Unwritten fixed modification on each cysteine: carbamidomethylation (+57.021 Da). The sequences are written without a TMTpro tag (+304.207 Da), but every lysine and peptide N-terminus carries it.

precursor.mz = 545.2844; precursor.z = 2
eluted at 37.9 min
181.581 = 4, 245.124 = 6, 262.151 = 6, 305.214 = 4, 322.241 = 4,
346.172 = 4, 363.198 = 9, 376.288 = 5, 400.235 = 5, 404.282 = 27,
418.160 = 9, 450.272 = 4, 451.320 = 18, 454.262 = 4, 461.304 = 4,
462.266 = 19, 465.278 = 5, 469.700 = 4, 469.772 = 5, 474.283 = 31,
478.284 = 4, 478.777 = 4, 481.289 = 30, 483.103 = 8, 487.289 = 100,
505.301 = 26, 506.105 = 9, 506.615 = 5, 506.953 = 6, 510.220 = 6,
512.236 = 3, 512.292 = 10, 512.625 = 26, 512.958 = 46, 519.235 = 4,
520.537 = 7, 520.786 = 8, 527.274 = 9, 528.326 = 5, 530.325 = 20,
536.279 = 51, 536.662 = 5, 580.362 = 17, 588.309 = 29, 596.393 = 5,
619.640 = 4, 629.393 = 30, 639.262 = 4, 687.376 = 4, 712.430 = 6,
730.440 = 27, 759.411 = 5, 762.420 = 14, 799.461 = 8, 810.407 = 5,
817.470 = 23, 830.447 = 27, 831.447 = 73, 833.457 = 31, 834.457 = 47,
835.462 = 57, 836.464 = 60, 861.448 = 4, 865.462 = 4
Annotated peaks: [(262.151, "y2 +SR"), (363.198, "y3 +T"), (462.266, "y4 +V"), (404.282, "b1 +V"), (461.304, "b2 +G"), (245.124, "y2-NH3"), (346.172, "y3-NH3"), (588.309, "y6-H3PO4"), (530.325, "b3-H3PO4"), (629.393, "b4-H3PO4"), (730.440, "b5-H3PO4"), (810.407, "b5-H2O"), (817.470, "b6-H3PO4"), (376.288, "a1"), (536.279, "precursor-H2O^2"), (305.214, "tag ion")]
Ranking:
- VGS[Phospho]VTSR (very high)
Formula: C36[13C]7H78N11[15N]2O17P
Calculated mass: 1088.5552 Da
Error: -0.9 ppm
Observed mass: 1088.554 Da

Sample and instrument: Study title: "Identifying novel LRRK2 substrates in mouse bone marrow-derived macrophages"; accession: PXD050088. The sample derives from Mus musculus. Digestion protease: trypsin. MS2 spectra: CID, acquired on Orbitrap Eclipse.